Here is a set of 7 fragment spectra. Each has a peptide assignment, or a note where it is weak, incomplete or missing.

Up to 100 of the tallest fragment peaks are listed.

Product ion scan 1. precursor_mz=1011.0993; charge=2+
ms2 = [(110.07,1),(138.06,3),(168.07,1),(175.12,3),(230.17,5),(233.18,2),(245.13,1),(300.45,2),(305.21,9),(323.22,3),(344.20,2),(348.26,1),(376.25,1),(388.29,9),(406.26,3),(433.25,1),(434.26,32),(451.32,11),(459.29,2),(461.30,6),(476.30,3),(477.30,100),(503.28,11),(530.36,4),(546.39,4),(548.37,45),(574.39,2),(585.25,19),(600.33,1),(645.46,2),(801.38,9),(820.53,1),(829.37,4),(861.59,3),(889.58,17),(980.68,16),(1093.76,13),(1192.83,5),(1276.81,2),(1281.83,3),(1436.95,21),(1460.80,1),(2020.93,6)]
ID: [+304.2071]-EC[+47.9847]PFVIK[+304.2071]PK[+304.2071]
ID confidence: weak, 40%
Also possible: anything else - weak, 60%
Peak identities:
  245.13 internal PF
  305.21 tag ion
  344.20 internal PFV
  406.26 a1
  434.26 b1
  451.32 y1
  530.36 y2-18
  546.39 internal IK[+304.2071]
  548.37 y2
  585.25 b2
  645.46 internal VIK[+304.2071]
  801.38 a4
  829.37 b4
  889.58 internal PFVIK[+304.2071]
  980.68 y3
  1093.76 y4
  1192.83 y5
  1436.95 y7

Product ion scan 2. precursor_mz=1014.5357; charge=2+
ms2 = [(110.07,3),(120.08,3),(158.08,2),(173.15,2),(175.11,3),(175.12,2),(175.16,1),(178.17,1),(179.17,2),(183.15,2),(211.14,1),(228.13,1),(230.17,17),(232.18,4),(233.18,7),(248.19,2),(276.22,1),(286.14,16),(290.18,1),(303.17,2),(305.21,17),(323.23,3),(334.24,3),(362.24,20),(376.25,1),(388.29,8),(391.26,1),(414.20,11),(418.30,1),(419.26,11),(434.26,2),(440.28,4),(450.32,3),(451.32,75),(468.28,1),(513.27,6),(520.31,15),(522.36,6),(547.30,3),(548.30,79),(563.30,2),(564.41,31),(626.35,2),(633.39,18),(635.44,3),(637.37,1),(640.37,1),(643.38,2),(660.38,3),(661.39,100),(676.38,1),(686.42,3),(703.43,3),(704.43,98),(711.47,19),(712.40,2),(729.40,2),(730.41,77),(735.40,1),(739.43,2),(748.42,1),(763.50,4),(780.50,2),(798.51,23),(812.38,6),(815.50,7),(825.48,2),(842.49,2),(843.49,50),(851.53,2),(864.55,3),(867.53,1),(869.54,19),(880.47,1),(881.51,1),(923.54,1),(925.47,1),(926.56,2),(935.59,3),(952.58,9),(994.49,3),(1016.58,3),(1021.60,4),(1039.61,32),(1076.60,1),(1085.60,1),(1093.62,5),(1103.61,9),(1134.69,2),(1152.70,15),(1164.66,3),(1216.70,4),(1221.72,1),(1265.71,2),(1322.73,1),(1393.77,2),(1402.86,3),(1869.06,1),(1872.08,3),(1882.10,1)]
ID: [+304.2071]-GGELC[+47.9847]LSM[+15.9949]ASFLK[+304.2071]
ID confidence: weak, 40%
Also possible: anything else - weak, 60%
Peak identities:
  120.08 imm(F)
  305.21 tag ion
  334.24 a1
  362.24 b1
  391.26 a2
  419.26 b2
  451.32 y1
  520.31 a3
  548.30 b3
  564.41 y2
  633.39 a4
  643.38 b4-18
  661.39 b4
  711.47 y3
  780.50 y4-18
  798.51 y4
  812.38 b5
  851.53 y5-18
  869.54 y5
  925.47 b6
  952.58 y6-64
  994.49 b7-18
  1016.58 y6
  1039.61 y7-64
  1085.60 y7-18
  1103.61 y7
  1152.70 y8-64
  1216.70 y8

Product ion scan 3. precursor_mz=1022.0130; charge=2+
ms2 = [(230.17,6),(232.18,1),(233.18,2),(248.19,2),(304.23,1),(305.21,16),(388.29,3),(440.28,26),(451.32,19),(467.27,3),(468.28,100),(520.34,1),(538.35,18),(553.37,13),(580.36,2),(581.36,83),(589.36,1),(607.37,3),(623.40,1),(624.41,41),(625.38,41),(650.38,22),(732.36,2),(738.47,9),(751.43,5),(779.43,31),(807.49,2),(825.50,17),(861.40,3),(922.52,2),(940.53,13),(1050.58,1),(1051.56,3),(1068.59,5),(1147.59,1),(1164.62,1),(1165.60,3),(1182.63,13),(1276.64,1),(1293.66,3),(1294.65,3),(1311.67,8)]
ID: [+304.2071]-YIC[+47.9847]ENQDSISSK[+304.2071]
ID confidence: weak, 40%
Also possible: anything else - weak, 60%
Peak identities:
  305.21 tag ion
  440.28 a1
  451.32 y1
  468.28 b1
  520.34 y2-18
  538.35 y2
  553.37 a2
  581.36 b2
  607.37 y3-18
  625.38 y3
  732.36 b3
  738.47 y4
  807.49 y5-18
  825.50 y5
  861.40 b4
  922.52 y6-18
  940.53 y6
  1050.58 y7-18
  1051.56 y7-17
  1068.59 y7
  1164.62 y8-18
  1165.60 y8-17
  1182.63 y8
  1293.66 y9-18
  1294.65 y9-17
  1311.67 y9

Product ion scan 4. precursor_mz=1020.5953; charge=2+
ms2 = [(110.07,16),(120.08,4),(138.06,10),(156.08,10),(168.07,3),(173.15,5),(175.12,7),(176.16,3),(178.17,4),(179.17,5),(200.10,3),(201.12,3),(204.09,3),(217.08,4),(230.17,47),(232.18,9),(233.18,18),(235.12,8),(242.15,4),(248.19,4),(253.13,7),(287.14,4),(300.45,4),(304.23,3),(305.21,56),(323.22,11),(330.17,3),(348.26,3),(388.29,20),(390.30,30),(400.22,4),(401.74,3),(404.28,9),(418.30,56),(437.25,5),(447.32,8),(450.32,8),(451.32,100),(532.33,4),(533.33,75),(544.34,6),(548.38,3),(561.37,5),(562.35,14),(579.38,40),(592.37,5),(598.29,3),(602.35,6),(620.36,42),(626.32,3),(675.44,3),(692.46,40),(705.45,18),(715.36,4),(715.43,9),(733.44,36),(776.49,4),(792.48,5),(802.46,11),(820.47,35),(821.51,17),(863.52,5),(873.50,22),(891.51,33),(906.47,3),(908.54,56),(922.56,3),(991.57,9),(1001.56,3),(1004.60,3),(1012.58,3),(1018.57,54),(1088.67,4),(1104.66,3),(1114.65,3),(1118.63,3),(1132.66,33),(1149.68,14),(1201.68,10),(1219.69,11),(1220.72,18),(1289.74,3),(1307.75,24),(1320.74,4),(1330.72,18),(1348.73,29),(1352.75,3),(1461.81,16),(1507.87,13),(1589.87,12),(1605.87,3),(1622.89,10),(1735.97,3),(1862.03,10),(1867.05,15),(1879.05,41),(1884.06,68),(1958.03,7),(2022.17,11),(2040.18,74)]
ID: (tmtpro)-IDSLSAQLSQ(deam)LQK(tmtpro)
ID confidence: very strong, 99%
Also possible: -
Peak identities:
  200.10 internal AQ
  201.12 internal SL
  217.08 internal SQ(deam)
  242.15 internal QL
  287.14 internal SAQ
  305.21 tag ion
  330.17 internal LSQ(deam)
  390.30 a1
  400.22 internal LSAQ
  418.30 b1
  451.32 y1
  533.33 b2
  561.37 y2-18
  562.35 y2-17
  579.38 y2
  592.37 a3
  602.35 b3-18
  620.36 b3
  675.44 y3-17
  692.46 y3
  705.45 a4
  715.43 b4-18
  733.44 b4
  792.48 a5
  802.46 b5-18
  820.47 b5
  821.51 y4
  863.52 a6
  873.50 b6-18
  891.51 b6
  908.54 y5
  1001.56 b7-18
  1004.60 y6-17
  1104.66 a8
  1114.65 b8-18
  1132.66 b8
  1149.68 y7
  1201.68 b9-18
  1219.69 b9
  1220.72 y8
  1289.74 y9-18
  1307.75 y9
  1320.74 a10
  1330.72 b10-18
  1348.73 b10
  1461.81 b11
  1507.87 y11
  1589.87 b12
  1605.87 y12-17
  1622.89 y12
  2040.18 prec

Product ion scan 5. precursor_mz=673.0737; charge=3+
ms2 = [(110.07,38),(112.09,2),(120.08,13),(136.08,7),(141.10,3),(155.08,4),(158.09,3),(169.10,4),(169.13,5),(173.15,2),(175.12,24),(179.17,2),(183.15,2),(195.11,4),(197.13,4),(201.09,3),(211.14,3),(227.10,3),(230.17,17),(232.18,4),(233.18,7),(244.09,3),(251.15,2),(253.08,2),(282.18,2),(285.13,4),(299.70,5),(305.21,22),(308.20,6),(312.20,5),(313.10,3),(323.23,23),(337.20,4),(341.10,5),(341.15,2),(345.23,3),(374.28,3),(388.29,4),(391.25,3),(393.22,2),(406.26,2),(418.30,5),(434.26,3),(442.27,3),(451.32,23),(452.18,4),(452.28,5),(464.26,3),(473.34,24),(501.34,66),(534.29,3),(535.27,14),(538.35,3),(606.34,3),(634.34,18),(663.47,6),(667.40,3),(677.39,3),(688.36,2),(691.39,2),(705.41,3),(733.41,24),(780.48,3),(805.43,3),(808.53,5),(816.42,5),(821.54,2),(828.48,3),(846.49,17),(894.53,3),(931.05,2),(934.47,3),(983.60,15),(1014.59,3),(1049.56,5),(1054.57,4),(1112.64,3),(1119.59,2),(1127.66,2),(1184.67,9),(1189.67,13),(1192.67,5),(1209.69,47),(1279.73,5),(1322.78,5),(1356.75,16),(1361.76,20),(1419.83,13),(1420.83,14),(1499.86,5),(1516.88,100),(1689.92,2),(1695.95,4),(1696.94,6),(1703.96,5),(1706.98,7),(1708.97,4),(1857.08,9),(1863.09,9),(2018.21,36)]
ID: (tmtpro)-PVPPLPEYGGK(tmtpro)VR
ID confidence: very strong, 99%
Also possible: -
Peak identities:
  112.09 imm(R-17)
  136.08 imm(Y)
  158.09 y1-17
  175.12 y1
  305.21 tag ion
  308.20 internal PPL
  374.28 a1
  473.34 a2
  501.34 b2
  534.29 internal PPLPE
  667.40 prec-17^3
  808.53 b5
  983.60 y6
  1112.64 y7
  1192.67 y8-17
  1209.69 y8
  1322.78 y9
  1419.83 y10
  1420.83 y10 13C
  1499.86 y11-17
  1516.88 y11

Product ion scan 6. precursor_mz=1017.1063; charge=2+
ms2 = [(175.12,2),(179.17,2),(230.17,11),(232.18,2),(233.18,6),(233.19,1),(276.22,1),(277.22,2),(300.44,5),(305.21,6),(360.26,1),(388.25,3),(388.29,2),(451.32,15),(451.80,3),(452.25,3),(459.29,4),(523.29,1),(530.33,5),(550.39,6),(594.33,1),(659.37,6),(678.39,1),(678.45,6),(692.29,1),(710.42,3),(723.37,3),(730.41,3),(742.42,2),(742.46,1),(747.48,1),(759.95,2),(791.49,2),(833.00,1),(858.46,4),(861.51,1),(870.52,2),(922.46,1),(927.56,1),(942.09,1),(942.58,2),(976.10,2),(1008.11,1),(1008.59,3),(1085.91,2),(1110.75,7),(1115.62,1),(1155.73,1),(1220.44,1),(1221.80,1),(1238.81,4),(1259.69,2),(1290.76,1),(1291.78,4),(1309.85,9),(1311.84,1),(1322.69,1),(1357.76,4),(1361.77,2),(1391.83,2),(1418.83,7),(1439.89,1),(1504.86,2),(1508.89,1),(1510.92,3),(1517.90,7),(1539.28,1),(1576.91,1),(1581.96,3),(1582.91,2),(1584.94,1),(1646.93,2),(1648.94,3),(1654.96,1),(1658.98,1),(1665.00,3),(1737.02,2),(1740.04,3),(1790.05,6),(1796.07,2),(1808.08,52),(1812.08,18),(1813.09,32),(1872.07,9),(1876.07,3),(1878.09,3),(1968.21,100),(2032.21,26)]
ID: (tmtpro)-M(ox)AAEAQK(tmtpro)QVK(tmtpro) as its M+1 isotope
ID confidence: strong, 90%
Also possible: -
Peak identities:
  305.21 tag ion
  451.32 y1
  452.25 b1
  459.29 b2-64
  523.29 b2
  530.33 b3-64
  550.39 y2
  594.33 b3
  659.37 b4-64
  678.45 y3
  723.37 b4
  730.41 b5-64
  858.46 b6-64
  922.46 b6
  1110.75 y4
  1238.81 y5
  1290.76 b7-64
  1309.85 y6
  1418.83 b8-64
  1517.90 b9-64
  2032.21 prec

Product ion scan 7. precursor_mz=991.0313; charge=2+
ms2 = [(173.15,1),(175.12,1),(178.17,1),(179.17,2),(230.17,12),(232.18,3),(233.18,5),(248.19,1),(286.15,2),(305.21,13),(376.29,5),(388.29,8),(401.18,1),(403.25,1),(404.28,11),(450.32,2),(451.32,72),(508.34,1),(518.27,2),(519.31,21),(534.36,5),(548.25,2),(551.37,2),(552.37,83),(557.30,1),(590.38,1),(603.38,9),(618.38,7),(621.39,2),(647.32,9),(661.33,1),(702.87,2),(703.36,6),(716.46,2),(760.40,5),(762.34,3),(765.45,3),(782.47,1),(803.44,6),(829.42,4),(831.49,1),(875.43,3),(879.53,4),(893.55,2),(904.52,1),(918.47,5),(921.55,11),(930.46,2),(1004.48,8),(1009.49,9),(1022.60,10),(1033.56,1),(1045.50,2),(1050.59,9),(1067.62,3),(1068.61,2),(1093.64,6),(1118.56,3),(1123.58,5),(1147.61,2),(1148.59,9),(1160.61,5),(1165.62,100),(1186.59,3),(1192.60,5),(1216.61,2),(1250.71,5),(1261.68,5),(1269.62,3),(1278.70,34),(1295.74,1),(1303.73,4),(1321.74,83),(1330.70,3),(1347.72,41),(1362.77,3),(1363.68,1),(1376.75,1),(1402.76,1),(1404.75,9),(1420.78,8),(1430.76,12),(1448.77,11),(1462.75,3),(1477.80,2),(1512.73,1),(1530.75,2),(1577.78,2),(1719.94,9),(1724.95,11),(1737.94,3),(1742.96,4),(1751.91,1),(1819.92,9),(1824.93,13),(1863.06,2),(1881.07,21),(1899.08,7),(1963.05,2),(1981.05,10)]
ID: [+304.2071]-VDVFREDLC[+47.9847]TK[+304.2071]
ID confidence: weak, 40%
Also possible: anything else - weak, 60%
Peak identities:
  286.15 internal RE
  305.21 tag ion
  376.29 a1
  401.18 internal RED
  403.25 internal VFR
  404.28 b1
  451.32 y1
  518.27 internal DVFR
  519.31 b2
  534.36 y2-18
  548.25 internal FRED
  552.37 y2
  590.38 a3
  618.38 b3
  703.36 y3
  765.45 b4
  893.55 a5
  904.52 b5-17
  921.55 b5
  1022.60 a6
  1033.56 b6-17
  1050.59 b6
  1147.61 b7-18
  1148.59 b7-17
  1165.62 b7
  1216.61 y7
  1250.71 a8
  1261.68 b8-17
  1278.70 b8
  1363.68 y8
  1462.75 y9
  1512.73 b10-18
  1530.75 b10
  1577.78 y10
  1981.05 prec

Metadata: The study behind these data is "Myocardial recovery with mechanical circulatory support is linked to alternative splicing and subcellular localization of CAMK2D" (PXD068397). The sample under study is from Homo sapiens. Digestion was done with trypsin. Run on Q Exactive HF-X. The peak lists were processed by MaxQuant, which moves fragments of known charge to their 1+ m/z.